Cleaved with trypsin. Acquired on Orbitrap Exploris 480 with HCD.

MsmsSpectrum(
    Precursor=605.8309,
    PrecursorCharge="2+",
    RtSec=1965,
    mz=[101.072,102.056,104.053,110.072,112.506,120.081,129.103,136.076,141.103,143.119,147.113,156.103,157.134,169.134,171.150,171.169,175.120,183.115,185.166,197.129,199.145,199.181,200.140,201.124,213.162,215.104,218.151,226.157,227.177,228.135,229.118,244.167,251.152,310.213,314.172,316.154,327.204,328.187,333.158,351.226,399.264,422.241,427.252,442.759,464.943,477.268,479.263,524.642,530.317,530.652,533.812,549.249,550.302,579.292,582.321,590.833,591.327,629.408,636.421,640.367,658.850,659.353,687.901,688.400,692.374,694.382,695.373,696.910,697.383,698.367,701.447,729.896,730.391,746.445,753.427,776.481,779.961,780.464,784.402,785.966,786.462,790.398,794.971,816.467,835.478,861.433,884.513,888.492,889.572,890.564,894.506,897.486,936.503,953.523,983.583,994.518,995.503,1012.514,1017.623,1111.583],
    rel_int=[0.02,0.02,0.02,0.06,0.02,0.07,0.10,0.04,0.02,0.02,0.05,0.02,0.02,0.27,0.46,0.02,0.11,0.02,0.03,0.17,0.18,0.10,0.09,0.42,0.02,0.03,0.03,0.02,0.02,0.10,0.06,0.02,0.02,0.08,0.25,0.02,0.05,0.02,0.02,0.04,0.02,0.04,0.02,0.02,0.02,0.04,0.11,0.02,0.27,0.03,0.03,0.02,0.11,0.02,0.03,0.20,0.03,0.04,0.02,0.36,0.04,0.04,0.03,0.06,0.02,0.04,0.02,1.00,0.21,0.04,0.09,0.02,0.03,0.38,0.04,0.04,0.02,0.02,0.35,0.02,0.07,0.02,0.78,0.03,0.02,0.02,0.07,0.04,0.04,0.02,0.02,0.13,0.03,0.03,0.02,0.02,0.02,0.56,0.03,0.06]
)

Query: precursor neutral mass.
The expression (m/z − 1.00728) × 2 evaluates to 1209.647 Da.

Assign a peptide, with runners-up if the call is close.
VVDLSFAGGFAK (0.99)

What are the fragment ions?
m/z 120.081: imm F
m/z 129.103: y1-H2O
m/z 147.113: y1
m/z 171.150: a2
m/z 199.145: b2
m/z 200.140: y2-H2O
m/z 201.124: y2-NH3
m/z 218.151: y2
m/z 314.172: b3
m/z 316.154: DLS internal
m/z 328.187: VDL internal
m/z 333.158: FAGG internal
m/z 399.264: a4
m/z 422.241: y4
m/z 427.252: b4
m/z 479.263: y5
m/z 550.302: y6
m/z 784.402: y8
m/z 897.486: y9
m/z 1012.514: y10
m/z 1111.583: y11

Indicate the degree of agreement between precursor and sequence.
The theoretical value, m/z 605.8270, yields a relative error of +6.5 ppm.

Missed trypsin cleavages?
None present.

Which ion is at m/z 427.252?
Ion: b4. m/z: 427.252. Corresponds to the first 4 residues (VVDL), charge 1+.